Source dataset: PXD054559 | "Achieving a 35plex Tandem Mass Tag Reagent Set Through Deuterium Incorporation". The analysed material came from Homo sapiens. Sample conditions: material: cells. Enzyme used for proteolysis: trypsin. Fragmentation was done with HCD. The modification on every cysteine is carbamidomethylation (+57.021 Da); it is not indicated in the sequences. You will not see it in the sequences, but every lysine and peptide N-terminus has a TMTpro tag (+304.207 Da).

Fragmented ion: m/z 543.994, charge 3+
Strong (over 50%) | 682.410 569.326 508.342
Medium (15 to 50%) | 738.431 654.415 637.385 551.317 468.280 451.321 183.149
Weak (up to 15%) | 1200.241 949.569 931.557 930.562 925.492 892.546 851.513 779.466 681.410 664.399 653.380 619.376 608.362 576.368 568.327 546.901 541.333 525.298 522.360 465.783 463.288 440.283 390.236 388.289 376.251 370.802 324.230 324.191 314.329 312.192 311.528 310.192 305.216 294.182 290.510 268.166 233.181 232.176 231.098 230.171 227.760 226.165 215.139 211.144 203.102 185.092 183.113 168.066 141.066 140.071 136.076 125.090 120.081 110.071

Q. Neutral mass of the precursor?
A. That works out to 1628.960 Da: (m/z − 1.00728) × 3.

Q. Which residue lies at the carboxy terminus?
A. Lysine (K).

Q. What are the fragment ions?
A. 451.321 = y1 +K, 226.165 = y1^2+, 508.342 = y2 +G, 637.385 = y3 +E, 738.431 = y4 +T, 851.513 = y5 +L, 468.280 = b1 +Y, 569.326 = b2 +T, 682.410 = b3 +L, 779.466 = b4 +P, 892.546 = b5 +L, 619.376 = y3-H2O, 310.192 = y3-H2O^2+, 930.562 = y6-H2O, 465.783 = y6-H2O^2+, 551.317 = b2-H2O, 664.399 = b3-H2O, 440.283 = a1, 541.333 = a2, 654.415 = a3, 183.149 = internal-LP-CO, 203.102 = internal-TE-CO, 211.144 = internal-LP, 215.139 = internal-TL, 231.098 = internal-TE, 294.182 = internal-TLP-H2O, 312.192 = internal-TLP, 324.230 = internal-LPL, 136.076 = imm(Y), 305.216 = intact tag, 931.557 = y6-H2O 13C

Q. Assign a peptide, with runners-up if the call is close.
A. YTLPLTEGK
Confidence: 99%

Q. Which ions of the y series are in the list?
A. y1, y2, y3, y4 and y5.

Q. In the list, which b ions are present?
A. b1, b2, b3, b4 and b5.

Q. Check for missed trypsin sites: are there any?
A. Count: 0.

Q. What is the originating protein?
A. Myoferlin (MYOF, Q9NZM1), residues 704 to 712.